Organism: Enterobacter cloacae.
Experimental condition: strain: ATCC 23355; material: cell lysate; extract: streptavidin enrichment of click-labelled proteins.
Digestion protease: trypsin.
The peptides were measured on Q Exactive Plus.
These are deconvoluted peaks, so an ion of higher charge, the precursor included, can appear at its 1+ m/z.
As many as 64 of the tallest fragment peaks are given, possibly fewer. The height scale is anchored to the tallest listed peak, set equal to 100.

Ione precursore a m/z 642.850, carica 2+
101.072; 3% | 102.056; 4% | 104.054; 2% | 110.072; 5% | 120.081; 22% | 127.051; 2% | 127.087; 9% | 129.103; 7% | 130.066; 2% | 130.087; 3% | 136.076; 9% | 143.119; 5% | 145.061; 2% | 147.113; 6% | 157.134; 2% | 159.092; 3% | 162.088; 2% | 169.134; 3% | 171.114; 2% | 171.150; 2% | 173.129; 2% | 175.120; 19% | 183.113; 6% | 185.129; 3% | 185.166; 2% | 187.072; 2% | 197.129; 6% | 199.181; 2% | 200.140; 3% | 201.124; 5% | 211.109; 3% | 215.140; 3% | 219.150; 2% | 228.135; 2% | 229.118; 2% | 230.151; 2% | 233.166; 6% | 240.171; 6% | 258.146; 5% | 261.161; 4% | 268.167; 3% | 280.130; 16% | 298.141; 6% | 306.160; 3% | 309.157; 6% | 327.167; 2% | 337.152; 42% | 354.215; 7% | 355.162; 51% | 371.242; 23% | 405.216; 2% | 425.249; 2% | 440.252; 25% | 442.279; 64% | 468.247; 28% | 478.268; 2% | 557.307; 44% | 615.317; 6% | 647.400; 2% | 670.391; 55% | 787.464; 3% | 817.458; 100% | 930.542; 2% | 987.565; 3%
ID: [Gln->pyro-Glu]-QVSGLFLDAPVR
How sure: near certain
PTMs: cyclisation to pyroglutamate on the N-terminus | Formula: C59H93N15O17 | Theoretical neutral mass: 1283.6874 Da | Explained intensity: 85% | Backbone bonds with an ion: 9 of 11 | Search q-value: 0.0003 | Protein match: Autoinducer 2 import ATP-binding protein LsrA (lsrA, A0AB37VG97) | Location: 341-352 | Residues the ladder does not order: Q1-V2, P10-V11
Ions assigned:
m/z 817.46: y7
m/z 442.28: y4
m/z 670.39: y6
m/z 355.16: b4
m/z 557.31: y5
m/z 337.15: b4-H2O
m/z 468.25: b5
m/z 440.25: a5
m/z 371.24: y3
m/z 120.08: Imm-F
m/z 175.12: y1
m/z 280.13: b3-H2O
m/z 354.22: y3-NH3
m/z 615.32: b6
m/z 298.14: b3
m/z 233.17: LF-CO internal
m/z 197.13: PV internal
m/z 183.11: a2
m/z 258.15: SGL internal
m/z 201.12: LD-CO internal
m/z 143.12: GL-CO internal
m/z 261.16: LF internal
m/z 987.57: y9
m/z 169.13: PV-CO internal
m/z 211.11: b2
m/z 101.07: Imm-Q
m/z 268.17: APV internal
m/z 145.06: SG internal
m/z 171.11: GL internal
m/z 327.17: a4
m/z 127.05: SG-H2O internal
m/z 930.54: y8
m/z 187.07: DA internal
m/z 229.12: LD internal
m/z 405.22: SGLF internal
m/z 425.25: y4-NH3